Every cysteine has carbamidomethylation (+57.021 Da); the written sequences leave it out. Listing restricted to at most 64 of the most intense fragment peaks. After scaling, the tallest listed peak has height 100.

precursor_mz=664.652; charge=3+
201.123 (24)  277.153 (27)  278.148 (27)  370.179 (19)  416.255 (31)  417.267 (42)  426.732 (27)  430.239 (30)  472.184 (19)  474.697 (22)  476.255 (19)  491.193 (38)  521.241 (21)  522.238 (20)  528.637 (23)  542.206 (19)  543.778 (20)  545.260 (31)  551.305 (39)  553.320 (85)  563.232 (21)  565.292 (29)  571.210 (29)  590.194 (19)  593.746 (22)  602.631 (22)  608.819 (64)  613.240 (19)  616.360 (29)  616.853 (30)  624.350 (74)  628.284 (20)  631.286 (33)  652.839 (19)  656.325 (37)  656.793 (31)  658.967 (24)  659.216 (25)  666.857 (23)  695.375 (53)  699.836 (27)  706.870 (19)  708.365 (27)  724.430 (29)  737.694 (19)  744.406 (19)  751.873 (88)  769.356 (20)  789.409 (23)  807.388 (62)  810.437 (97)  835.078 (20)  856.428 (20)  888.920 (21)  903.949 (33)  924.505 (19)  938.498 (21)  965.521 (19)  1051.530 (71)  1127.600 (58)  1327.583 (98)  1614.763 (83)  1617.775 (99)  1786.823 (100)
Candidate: STWDSAQSFTAWAHAVAR 99%
Modified residues: none; Cleavages seen: 9 of 17; Protein match: ECF RNA polymerase sigma factor SigF (sigF, A0A0H3CCX2); Taxon: Caulobacter vibrioides; Residues the ladder does not order: S1-W3, A6-Q7, F9-A11, A15-R18
Matched peaks:
201.123 (24)[unassigned]  277.153 (27)[unassigned]  278.148 (27)[unassigned]  370.179 (19)[unassigned]  416.255 (31)[y4]  417.267 (42)[unassigned]  426.732 (27)[unassigned]  430.239 (30)[unassigned]  472.184 (19)[b4-H2O]  474.697 (22)[unassigned]  476.255 (19)[unassigned]  491.193 (38)[unassigned]  521.241 (21)[unassigned]  522.238 (20)[unassigned]  528.637 (23)[unassigned]  542.206 (19)[unassigned]  543.778 (20)[unassigned]  545.260 (31)[unassigned]  551.305 (39)[unassigned]  553.320 (85)[y5]  563.232 (21)[unassigned]  565.292 (29)[y10++]  571.210 (29)[unassigned]  590.194 (19)[unassigned]  593.746 (22)[unassigned]  602.631 (22)[unassigned]  608.819 (64)[y11++]  613.240 (19)[unassigned]  616.360 (29)[unassigned]  616.853 (30)[unassigned]  624.350 (74)[y6]  628.284 (20)[unassigned]  631.286 (33)[unassigned]  652.839 (19)[unassigned]  656.325 (37)[unassigned]  656.793 (31)[unassigned]  658.967 (24)[p-NH3+++]  659.216 (25)[unassigned]  666.857 (23)[unassigned]  695.375 (53)[unassigned]  699.836 (27)[y13-NH3++]  706.870 (19)[unassigned]  708.365 (27)[y13++]  724.430 (29)[unassigned]  737.694 (19)[unassigned]  744.406 (19)[unassigned]  751.873 (88)[y14++]  769.356 (20)[unassigned]  789.409 (23)[unassigned]  807.388 (62)[unassigned]  810.437 (97)[y7]  835.078 (20)[unassigned]  856.428 (20)[unassigned]  888.920 (21)[unassigned]  903.949 (33)[unassigned]  924.505 (19)[unassigned]  938.498 (21)[unassigned]  965.521 (19)[unassigned]  1051.530 (71)[unassigned]  1127.600 (58)[unassigned]  1327.583 (98)[unassigned]  1614.763 (83)[unassigned]  1617.775 (99)[y15]  1786.823 (100)[y16-NH3]

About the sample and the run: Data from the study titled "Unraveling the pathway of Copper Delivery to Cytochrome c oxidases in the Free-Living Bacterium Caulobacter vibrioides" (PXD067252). The origin of the sample is Caulobacter vibrioides NA1000. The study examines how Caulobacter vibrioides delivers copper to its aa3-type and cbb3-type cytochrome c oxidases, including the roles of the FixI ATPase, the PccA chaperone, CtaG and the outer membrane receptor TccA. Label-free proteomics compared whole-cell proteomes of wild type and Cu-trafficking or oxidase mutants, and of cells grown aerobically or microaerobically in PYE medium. Proteins were proteolysed with trypsin. Data acquired on timsTOF Pro.